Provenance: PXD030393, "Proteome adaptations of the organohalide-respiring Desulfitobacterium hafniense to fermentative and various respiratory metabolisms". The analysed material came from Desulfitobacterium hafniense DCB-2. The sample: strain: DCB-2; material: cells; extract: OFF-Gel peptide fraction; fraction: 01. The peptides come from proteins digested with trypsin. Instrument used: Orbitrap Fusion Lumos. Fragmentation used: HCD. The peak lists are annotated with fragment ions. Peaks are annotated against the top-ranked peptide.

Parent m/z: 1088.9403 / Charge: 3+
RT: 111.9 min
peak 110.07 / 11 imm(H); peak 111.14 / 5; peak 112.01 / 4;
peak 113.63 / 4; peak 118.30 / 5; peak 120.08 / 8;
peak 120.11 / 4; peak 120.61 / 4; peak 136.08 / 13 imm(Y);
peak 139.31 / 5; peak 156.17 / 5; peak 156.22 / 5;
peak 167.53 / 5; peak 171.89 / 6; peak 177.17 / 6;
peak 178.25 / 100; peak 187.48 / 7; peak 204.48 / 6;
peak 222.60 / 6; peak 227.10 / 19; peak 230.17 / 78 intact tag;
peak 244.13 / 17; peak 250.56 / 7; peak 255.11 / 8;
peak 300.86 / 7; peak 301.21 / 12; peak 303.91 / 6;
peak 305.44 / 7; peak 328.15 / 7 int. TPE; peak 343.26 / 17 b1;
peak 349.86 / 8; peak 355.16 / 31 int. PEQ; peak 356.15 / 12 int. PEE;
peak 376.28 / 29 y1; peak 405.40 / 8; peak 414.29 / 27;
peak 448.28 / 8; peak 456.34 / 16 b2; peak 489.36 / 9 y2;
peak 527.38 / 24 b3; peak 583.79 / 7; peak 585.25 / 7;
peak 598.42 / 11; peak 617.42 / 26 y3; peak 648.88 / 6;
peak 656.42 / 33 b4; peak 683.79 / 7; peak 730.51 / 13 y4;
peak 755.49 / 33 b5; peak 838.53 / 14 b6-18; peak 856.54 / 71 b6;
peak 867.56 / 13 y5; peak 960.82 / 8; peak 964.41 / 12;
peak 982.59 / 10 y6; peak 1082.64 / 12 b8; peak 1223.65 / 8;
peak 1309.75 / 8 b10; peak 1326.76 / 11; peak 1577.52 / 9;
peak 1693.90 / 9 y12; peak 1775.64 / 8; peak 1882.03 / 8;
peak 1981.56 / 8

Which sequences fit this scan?
[TMT6plex]-LLAEVTPEQVYVPEELNEDHLQLK[TMT6plex]
Confidence in the match: 0.99

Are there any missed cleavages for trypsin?
No, none.

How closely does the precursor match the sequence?
Theoretical m/z = 1088.9304, thus error = +9.1 ppm.

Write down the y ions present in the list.
y1, y2, y3, y4, y5, y6 and y12.

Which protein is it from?
Acyl-CoA dehydrogenase domain protein (Dhaf_4530, B8FWN3), residues 13 to 36.